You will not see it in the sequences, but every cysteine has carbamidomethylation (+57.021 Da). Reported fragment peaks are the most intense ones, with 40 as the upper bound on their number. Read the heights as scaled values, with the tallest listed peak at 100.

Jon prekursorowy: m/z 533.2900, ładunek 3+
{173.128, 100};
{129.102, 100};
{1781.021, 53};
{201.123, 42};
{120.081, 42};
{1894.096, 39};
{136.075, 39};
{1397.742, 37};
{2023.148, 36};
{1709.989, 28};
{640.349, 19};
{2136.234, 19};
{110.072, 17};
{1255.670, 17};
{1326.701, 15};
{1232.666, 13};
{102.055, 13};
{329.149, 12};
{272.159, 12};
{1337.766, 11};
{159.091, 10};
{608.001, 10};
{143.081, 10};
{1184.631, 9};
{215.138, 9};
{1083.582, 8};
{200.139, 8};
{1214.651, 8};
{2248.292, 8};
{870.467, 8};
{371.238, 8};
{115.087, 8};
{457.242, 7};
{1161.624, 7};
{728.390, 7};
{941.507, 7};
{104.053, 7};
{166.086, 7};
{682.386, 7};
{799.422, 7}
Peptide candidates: {"SLAAATGKQELAKYF": 0.99}
Molecular formula: C73H116N18O22 | Bonds covered: 8 of 14 | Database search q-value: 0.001 | Protein match: Somatostatin (Sst, P60041) | Residues: 38-52 | Protein's organism: Mus musculus | Precursor neutral mass: 1596.848 Da
Assignments: 166.086 y1+ +F, 329.149 y2+ +Y, 457.242 y3+ +K, 1083.582 y9+, 1184.631 y10+ +T, 1255.670 y11+ +A, 1326.701 y12+ +A, 1397.742 y13+ +A, 201.123 b2+ +SL, 272.159 b3+ +A, 682.386 b8-H2O+, 173.128 a2+, 115.087 internal AA-CO, 143.081 internal AA, 200.139 internal AK, 102.055 imm(E), 120.081 imm(F), 136.075 imm(Y)

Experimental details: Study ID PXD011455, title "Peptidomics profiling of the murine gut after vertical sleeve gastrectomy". Sample organism: Mus musculus. Was there a digestion step? No, the peptides were measured without protease treatment. MS instrument: Q Exactive.